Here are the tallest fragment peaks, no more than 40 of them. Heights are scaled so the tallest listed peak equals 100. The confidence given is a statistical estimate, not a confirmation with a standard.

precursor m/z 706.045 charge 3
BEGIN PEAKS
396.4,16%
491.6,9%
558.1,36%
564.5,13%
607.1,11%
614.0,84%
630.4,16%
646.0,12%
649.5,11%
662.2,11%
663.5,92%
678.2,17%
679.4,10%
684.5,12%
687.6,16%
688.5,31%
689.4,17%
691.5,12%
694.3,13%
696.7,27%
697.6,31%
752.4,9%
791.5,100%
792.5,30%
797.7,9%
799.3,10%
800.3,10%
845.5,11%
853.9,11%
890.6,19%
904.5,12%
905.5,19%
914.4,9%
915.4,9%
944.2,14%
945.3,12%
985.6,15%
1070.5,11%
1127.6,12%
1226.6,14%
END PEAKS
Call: LPADLC[Carbamidomethyl]IMGVGVVPATDFIK (highly likely)
Molecular formula: C96H158N22O27S2
Observed mass: 2115.113 Da
Order taken from the database: L1-M8, G9-V10, A15-I19
Ion assignments:
- y7++, 396.4
- b11++ or y11-H2O++, 564.5
- b12++, 614.0
- b13++, 663.5
- y6+, 694.3
- y7+, 791.5
- y7+ M+1, 792.5
- y8+, 890.6
- b8+, 914.4
- b19++, 985.6
- b10+, 1070.5
- b11+, 1127.6
- b12+, 1226.6

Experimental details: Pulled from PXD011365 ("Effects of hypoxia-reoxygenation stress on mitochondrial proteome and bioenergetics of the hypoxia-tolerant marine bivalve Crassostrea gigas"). Source species: Magallana gigas. Sample conditions: material: gill mitochondria; extract: phosphoprotein-enriched mitochondrial proteins. Peptides were produced with trypsin as the protease. Fragments were measured at unit resolution, so match them within 0.5 m/z.